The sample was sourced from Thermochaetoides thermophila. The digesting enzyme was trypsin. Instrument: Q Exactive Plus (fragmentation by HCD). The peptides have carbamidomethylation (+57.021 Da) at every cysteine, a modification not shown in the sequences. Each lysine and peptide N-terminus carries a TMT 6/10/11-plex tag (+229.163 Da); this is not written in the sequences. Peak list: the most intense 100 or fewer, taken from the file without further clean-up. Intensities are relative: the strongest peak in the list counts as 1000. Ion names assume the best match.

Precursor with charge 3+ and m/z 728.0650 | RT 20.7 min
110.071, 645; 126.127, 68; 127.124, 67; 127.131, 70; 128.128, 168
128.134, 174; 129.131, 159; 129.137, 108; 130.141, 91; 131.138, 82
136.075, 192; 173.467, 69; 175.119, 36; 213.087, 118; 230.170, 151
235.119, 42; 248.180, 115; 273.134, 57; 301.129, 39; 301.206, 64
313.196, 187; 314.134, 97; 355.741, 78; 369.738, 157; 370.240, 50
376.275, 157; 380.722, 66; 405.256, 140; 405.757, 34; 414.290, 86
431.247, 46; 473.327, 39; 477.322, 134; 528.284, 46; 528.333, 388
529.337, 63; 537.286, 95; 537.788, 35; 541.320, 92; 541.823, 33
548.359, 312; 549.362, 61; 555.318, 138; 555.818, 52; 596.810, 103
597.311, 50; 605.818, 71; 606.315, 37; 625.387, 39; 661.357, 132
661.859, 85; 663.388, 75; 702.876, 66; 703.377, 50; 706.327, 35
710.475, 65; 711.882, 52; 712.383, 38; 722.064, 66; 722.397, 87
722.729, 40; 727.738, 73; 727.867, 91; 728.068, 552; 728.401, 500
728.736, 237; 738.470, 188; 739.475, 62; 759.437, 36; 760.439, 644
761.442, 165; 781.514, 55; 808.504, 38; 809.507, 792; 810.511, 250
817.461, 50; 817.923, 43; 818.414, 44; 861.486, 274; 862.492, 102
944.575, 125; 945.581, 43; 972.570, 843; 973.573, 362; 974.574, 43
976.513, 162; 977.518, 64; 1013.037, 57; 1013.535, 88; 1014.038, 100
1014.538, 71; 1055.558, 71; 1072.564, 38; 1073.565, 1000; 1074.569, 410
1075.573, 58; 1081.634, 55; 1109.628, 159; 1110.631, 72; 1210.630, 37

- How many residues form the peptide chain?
  Peptide length = 16 residues.

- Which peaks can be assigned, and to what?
  376.275 -> y1, 477.322 -> y2, 548.359 -> y3, 663.388 -> y4, 760.439 -> y5, 380.722 -> y5^2, 861.486 -> y6, 431.247 -> y6^2, 976.513 -> y7, 1073.565 -> y8, 537.286 -> y8^2, 1210.630 -> y9, 605.818 -> y9^2, 301.206 -> b1, 414.290 -> b2, 528.333 -> b3, 625.387 -> b4, 738.470 -> b5, 809.507 -> b6, 972.570 -> b7, 1109.628 -> b8, 555.318 -> b8^2, 661.357 -> b10^2, 711.882 -> b11^2, 817.923 -> b13^2, 1055.558 -> y8-H2O, 528.284 -> y8-H2O^2, 596.810 -> y9-H2O^2, 702.876 -> b11-H2O^2, 710.475 -> a5, 781.514 -> a6, 944.575 -> a7, 1081.634 -> a8, 722.064 -> precursor-H2O^3, 728.068 -> precursor^3, 213.087 -> int. PD, 235.119 -> int. HP, 273.134 -> int. YH-CO, 301.129 -> int. YH, 314.134 -> int. PDT, 110.071 -> Imm-H, 136.075 -> Imm-Y, 230.170 -> intact tag, 126.127 -> reporter ion, 127.124 -> reporter ion, 127.131 -> reporter ion, 128.128 -> reporter ion, 128.134 -> reporter ion, 129.131 -> reporter ion, 129.137 -> reporter ion, 130.141 -> reporter ion, 131.138 -> reporter ion, 529.337 -> b3 iso1, 537.788 -> y8^2 iso1, 549.362 -> y3 iso1, 555.818 -> b8^2 iso1, 597.311 -> y9-H2O^2 iso1, 606.315 -> y9^2 iso1, 661.859 -> b10^2 iso1, 703.377 -> b11-H2O^2 iso1, 712.383 -> b11^2 iso1, 722.397 -> precursor-H2O^3 iso1, 722.729 -> precursor-H2O^3 iso2, 728.401 -> precursor^3 iso1, 728.736 -> precursor^3 iso2, 739.475 -> b5 iso1, 761.442 -> y5 iso1, 810.511 -> b6 iso1, 862.492 -> y6 iso1, 945.581 -> a7 iso1, 973.573 -> b7 iso1, 974.574 -> b7 iso2, 977.518 -> y7 iso1, 1074.569 -> y8 iso1, 1075.573 -> y8 iso2, 1110.631 -> b8 iso1

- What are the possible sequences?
  1. AINPLAYHPDTPDATK - 0.99

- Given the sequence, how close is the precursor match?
  Error in ppm: -4.8 (calculated m/z 728.0685).

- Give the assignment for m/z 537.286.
  m/z 537.286 = y8^2; the last 8 residues (PDTPDATK), charge 2+.

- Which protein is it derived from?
  leucine--tRNA ligase (CTHT_0067600, G0SGU5, Chaetomium thermophilum), residues 351 to 366.